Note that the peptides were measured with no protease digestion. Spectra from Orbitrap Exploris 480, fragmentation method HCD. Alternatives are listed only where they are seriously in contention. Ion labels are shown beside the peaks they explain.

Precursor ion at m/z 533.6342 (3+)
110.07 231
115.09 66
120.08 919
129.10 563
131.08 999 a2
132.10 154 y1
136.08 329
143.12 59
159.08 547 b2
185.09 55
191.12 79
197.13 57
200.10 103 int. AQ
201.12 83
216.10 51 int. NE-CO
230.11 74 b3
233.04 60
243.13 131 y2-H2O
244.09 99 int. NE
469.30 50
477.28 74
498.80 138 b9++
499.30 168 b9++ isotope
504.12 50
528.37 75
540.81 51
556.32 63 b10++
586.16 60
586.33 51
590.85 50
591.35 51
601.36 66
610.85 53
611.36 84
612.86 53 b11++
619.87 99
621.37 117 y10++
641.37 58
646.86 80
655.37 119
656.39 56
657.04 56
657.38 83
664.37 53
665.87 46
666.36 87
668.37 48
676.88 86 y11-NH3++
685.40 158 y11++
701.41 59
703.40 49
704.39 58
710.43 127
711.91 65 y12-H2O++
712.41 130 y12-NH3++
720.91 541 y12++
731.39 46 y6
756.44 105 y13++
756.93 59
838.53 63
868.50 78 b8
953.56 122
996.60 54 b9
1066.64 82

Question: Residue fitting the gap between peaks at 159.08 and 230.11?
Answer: The gap amounts to 71.03; the matching residue is alanine (A) at residue mass 71.04.

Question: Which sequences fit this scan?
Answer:
- SAAQLRIQKDINEL 99%